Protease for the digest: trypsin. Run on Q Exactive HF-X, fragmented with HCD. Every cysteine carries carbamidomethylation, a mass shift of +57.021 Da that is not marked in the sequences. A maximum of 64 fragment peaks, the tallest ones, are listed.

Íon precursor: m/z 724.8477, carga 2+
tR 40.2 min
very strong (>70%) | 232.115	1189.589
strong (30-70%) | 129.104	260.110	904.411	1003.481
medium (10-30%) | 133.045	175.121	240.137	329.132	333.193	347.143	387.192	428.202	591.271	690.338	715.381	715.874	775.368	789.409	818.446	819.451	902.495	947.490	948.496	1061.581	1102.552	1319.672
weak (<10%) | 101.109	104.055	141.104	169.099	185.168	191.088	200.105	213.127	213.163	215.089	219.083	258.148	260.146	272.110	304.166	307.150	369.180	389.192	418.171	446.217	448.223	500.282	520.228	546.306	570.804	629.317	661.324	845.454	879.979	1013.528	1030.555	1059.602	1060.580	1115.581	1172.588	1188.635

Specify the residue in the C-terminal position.
R (arginine).

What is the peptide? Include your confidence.
CVSVVENDLEER
ID confidence: almost certain, 99%

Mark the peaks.
a1 133.045 | y1 175.121 | a2 232.115 | b2 260.110 | y2 304.166 | b3-H2O 329.132 | b3 347.143 | b4-H2O 428.202 | b4 446.217 | y5 661.324 | y6 775.368 | y7 904.411 | y8 1003.481 | y9 1102.552 | y10 1189.589
Further peaks fit a co-eluting peptide: KEELEGSLLDASR/2 at m/z 723.89, with b2 258.148 | y3 333.193 | b3 387.192 | y4 448.223 | b4 500.282 | y8 818.446 | y9 947.490 | y10 1060.580